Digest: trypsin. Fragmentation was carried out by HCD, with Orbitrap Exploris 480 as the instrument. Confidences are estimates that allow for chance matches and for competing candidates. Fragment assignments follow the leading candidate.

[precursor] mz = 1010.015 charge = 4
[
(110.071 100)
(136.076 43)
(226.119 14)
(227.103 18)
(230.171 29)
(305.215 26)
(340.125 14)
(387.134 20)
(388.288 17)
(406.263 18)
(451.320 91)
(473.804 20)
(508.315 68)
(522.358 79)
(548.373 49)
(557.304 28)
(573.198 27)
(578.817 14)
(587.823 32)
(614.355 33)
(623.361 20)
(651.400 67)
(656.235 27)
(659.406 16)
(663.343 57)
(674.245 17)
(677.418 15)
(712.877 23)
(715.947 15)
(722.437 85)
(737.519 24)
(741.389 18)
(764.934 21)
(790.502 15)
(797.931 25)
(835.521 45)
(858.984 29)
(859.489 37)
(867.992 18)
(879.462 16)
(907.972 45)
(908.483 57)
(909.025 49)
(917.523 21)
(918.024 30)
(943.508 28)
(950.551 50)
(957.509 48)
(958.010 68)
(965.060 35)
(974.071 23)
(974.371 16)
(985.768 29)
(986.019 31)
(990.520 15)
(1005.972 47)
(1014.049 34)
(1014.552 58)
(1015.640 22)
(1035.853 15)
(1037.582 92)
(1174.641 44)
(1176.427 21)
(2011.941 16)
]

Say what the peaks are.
[(451.32, "y1"), (522.36, "y2"), (651.40, "y3"), (722.44, "y4"), (835.52, "y5"), (950.55, "y6"), (1037.58, "y7"), (1174.64, "y8"), (587.82, "y8^2"), (1005.97, "y15^2"), (406.26, "b1"), (677.42, "b4"), (790.50, "b5"), (473.80, "b6^2"), (557.30, "b7^2"), (663.34, "b9^2"), (712.88, "b10^2"), (741.39, "b11^2"), (797.93, "b12^2"), (879.46, "b13^2"), (907.97, "b14^2"), (957.51, "b15^2"), (1014.05, "b16^2"), (578.82, "y8-H2O^2"), (659.41, "b4-H2O"), (508.32, "b7-H3PO4^2"), (614.36, "b9-H3PO4^2"), (858.98, "b14-H3PO4^2"), (965.06, "b16-H3PO4^2"), (227.10, "PE internal"), (340.13, "HSD internal"), (387.13, "PEC[+57.0215] internal"), (573.20, "PEC[+57.0215]GE internal"), (674.25, "PEC[+57.0215]GET internal"), (110.07, "imm H"), (136.08, "imm Y"), (305.22, "whole tag"), (859.49, "b14-H3PO4^2 13C"), (958.01, "b15^2 13C"), (1014.55, "b16^2 13C")]

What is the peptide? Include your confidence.
[+304.2071]-TLSALRS[+79.9663]PDVGLYGVIPEC[+57.0215]GETYHSDLAEAK[+304.2071]
Assignment confidence: 99%

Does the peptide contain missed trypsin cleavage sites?
After R6; 1 in total.

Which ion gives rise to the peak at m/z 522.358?
m/z 522.358 corresponds to y2, i.e. the last 2 residues (AK), charge 1+.